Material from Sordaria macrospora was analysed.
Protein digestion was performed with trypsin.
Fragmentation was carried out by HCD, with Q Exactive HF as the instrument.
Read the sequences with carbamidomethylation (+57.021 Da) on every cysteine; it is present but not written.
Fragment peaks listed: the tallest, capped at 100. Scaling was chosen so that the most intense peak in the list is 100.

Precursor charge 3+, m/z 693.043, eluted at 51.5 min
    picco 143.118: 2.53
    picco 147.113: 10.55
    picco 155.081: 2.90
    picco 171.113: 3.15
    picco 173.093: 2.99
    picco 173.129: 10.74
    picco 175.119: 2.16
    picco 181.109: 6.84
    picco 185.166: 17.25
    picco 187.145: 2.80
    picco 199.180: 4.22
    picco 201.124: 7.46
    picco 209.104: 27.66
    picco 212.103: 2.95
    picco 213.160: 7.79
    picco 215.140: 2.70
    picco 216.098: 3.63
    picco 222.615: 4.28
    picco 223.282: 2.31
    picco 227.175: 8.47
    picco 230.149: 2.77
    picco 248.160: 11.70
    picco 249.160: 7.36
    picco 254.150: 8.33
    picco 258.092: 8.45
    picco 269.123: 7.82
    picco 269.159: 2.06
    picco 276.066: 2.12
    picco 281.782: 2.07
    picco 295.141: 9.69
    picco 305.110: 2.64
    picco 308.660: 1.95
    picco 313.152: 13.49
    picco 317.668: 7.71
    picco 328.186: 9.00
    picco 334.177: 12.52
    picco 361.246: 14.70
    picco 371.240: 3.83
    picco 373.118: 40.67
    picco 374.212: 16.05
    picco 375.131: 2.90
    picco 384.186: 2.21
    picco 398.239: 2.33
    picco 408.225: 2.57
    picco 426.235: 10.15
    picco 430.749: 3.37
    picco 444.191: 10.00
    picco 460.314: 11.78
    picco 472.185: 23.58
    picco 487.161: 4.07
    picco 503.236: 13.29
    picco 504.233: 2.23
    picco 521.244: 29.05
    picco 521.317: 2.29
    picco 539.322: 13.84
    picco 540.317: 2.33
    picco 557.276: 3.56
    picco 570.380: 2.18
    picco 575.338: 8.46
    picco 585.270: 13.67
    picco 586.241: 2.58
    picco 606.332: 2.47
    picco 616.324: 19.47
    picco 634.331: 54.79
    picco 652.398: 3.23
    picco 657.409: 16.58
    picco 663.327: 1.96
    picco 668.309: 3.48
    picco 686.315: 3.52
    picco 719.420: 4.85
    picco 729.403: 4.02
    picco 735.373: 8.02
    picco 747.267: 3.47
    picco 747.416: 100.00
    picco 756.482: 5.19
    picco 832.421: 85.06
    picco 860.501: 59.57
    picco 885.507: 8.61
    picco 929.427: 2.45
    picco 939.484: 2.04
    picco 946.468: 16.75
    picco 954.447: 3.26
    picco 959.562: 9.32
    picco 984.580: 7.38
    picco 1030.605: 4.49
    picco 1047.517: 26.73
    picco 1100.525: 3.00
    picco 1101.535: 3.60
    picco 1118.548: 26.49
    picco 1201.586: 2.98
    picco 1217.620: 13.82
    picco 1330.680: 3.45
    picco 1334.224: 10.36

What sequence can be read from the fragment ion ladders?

A neutral mass of 2076.107 Da follows from the precursor at m/z 693.043 with charge 3+.

Reading the y ions from the C-terminus, with water plus a proton (19.018) as the start:
y1 147.113: +128.095 = K
y2 248.160: +101.047 = T
y3 361.246: +113.086 = L/I
y4 460.314: +99.068 = V
y5 575.338: +115.024 = D
y6 735.373: +160.035 = C(+57.02)
y7 832.421: +97.048 = P
y8 946.468: +114.047 = N
y9 1047.517: +101.049 = T
y10 1118.548: +71.031 = A
y11 1217.620: +99.072 = V
Subtracting the last y ion from MH+: 859.49 = an unresolved gap

b ladder from the N-terminus, baseline proton = 1.007:
b2 209.104: +208.097 = a gap that could be A + H
b ion 521.244: +312.140 = an unresolved gap
b ion 634.331: +113.087 = L/I
b ion 747.416: +113.085 = L/I
b ion 860.501: +113.085 = L/I
b ion 959.562: +99.061 = V
b ion 1030.605: +71.043 = A

These singly charged ions give only part of the sequence: <gap 208.097><gap 312.140>LLLVATNPCDVLTK. L = Leu or Ile.

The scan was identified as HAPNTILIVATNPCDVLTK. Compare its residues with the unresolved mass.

208.097 = HA (calculated 208.096)
312.140 = PNT (calculated 312.143)
Whole peptide: calculated 2076.104 Da, measured 2076.107.

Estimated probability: 99%
Assigned peaks: 147.11 = y1, 248.16 = y2, 361.25 = y3, 460.31 = y4, 575.34 = y5, 735.37 = y6, 832.42 = y7, 946.47 = y8, 1047.52 = y9, 1118.55 = y10, 1217.62 = y11, 209.10 = b2, 521.24 = b5, 634.33 = b6, 317.67 = b6(2+), 747.42 = b7, 374.21 = b7(2+), 860.50 = b8, 430.75 = b8(2+), 959.56 = b9, 1030.61 = b10, 230.15 = y2-H2O, 929.43 = y8-NH3, 1100.53 = y10-H2O, 1101.54 = y10-NH3, 503.24 = b5-H2O, 616.32 = b6-H2O, 308.66 = b6-H2O(2+), 729.40 = b7-H2O, 181.11 = a2, 606.33 = a6, 719.42 = a7, 143.12 = int VA-CO, 155.08 = int AT-H2O, 171.11 = int VA, 173.09 = int AT, 185.17 = int IV-CO, 187.15 = int TI-CO, 199.18 = int IL-CO, 212.10 = int PN, 213.16 = int IV, 215.14 = int TI, 216.10 = int NT, 227.18 = int IL, 258.09 = int PC, 276.07 = int CD, 295.14 = int PNT-H2O, 313.15 = int PNT, 328.19 = int DVL, 373.12 = int PCD, 375.13 = int CDV, 384.19 = int APNT, 426.24 = int PNTI, 472.19 = int PCDV, 487.16 = int NPCD, 539.32 = int PNTIL, 585.27 = int PCDVL, 652.40 = int PNTILI, 686.32 = int PCDVLT